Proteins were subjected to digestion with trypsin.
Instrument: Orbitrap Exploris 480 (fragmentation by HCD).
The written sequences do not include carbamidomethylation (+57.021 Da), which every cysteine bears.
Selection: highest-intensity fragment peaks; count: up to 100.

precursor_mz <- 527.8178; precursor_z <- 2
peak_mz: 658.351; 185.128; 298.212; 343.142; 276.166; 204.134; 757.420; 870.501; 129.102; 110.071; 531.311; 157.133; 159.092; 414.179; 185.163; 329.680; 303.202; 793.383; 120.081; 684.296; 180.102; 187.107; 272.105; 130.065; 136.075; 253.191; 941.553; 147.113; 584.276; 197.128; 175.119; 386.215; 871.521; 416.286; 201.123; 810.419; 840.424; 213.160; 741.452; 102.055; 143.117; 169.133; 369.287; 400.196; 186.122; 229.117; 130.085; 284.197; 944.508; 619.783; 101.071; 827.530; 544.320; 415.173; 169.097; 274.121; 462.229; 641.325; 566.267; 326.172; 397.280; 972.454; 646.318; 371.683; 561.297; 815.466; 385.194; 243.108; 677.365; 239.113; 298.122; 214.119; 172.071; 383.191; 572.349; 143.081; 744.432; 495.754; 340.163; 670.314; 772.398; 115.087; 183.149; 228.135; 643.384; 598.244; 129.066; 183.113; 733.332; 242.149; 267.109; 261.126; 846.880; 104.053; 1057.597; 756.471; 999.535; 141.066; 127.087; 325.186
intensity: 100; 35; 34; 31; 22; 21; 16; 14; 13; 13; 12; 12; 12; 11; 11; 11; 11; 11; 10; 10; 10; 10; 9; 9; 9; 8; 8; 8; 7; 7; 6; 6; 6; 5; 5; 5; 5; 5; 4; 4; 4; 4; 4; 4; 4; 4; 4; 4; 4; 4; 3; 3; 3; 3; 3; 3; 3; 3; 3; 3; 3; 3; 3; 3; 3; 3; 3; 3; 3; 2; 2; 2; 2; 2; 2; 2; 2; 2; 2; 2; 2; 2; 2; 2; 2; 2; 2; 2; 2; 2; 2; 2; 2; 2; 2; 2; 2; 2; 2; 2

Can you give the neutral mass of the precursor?
Applying (m/z − 1.00728) × 2 yields 1053.621 Da.

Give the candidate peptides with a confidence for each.
IAIVPVADTR
ID confidence: 99%

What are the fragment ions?
658.351 → y(6)
185.128 → b(2)
298.212 → b(3)
276.166 → y(2)
757.420 → y(7)
870.501 → y(8)
157.133 → a(2)
329.680 → y(6)++
175.119 → y(1)
369.287 → a(4)
284.197 → internal AIV
462.229 → y(4)
641.325 → y(6)-NH3
397.280 → b(4)
561.297 → y(5)
383.191 → internal PVAD
Probable co-eluting peptide: ADRGPSWTTHEEPLDLVGK (4+, m/z 527.77): y(1) 147.113, y(2) 204.134, y(3) 303.202, b(4) 400.196, y(4) 416.286, y(5) 531.311, b(6) 584.276, y(7) 741.452, b(9) 972.454, y(9) 999.535